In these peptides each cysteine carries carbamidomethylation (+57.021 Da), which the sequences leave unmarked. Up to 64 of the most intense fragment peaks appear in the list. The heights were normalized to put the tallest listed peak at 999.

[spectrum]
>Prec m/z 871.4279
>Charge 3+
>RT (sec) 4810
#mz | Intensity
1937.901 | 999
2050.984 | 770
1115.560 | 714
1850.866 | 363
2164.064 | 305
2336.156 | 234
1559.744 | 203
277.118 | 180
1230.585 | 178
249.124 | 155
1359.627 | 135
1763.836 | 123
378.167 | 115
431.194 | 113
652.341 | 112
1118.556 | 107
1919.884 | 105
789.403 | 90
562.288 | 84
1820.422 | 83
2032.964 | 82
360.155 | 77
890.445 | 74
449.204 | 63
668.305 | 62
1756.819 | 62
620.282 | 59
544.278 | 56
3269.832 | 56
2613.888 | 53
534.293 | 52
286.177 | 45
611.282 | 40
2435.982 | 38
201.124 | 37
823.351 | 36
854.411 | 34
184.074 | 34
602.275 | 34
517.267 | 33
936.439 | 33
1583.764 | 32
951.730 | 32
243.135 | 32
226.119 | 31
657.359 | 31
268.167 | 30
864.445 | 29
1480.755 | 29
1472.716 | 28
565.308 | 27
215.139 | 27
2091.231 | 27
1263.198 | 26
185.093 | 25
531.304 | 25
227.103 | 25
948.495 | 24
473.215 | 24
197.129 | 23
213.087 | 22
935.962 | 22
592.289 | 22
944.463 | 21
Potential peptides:
1) FETALLSSGFSLEDPQTHSNRIY | firm
PTMs: none
Elemental formula: C116H174N30O39
Share of listed intensity explained: 84%
Backbone bonds with an ion: 16 of 22
Order not fixed by the main ion series: F1-E2, G9-F10, P15-Q16, N20-Y23
Peaks accounted for:
565.308 y4
652.341 y5
789.403 y6
890.445 y7
1115.560 y9
1230.585 y10
1359.627 y11
1472.716 y12
1559.744 y13
1763.836 y15
1850.866 y16
1937.901 y17
2050.984 y18
2164.064 y19
2336.156 y21
277.118 b2
378.167 b3
449.204 b4
562.288 b5
1919.884 y17-H2O
2032.964 y18-H2O
360.155 b3-H2O
431.194 b4-H2O
544.278 b5-H2O
657.359 b6-H2O
249.124 a2
534.293 a5
185.093 internal DP-CO
201.124 internal LS
213.087 internal DP
215.139 internal LE-CO
226.119 internal PQ
243.135 internal LE
268.167 internal TAL-H2O
286.177 internal TAL

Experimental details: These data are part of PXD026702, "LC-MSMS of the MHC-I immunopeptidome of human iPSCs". The analysed material came from Homo sapiens. These peptides were analyzed without prior protease digestion. Acquisition instrument: Q Exactive HF.